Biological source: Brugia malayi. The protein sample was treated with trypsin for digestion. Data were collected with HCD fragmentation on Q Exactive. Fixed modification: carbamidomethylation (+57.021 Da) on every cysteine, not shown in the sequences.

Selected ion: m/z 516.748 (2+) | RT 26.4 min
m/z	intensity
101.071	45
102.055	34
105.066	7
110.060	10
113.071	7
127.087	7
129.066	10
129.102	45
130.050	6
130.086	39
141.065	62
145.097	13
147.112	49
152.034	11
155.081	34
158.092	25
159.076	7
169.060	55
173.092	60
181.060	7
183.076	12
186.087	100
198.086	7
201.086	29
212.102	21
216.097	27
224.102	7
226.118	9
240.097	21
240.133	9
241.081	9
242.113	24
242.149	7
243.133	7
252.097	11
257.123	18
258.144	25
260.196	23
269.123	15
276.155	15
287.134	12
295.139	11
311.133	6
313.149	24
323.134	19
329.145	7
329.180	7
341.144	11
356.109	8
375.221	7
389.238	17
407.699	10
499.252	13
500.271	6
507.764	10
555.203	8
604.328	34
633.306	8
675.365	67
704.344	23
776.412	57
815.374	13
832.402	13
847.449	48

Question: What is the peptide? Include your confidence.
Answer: AEQAEEDLK (almost certain)

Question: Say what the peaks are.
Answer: imm Q = 101.071; imm E = 102.055; y1-H2O = 129.102; y1-NH3 = 130.086; y1 = 147.112; a2 = 173.092; b2-H2O = 183.076; b2 = 201.086; y2 = 260.196; b3-H2O = 311.133; b3 = 329.145; y3 = 375.221; y7-H2O++ = 407.699; y5 = 633.306; y6 = 704.344; y7-NH3 = 815.374; y7 = 832.402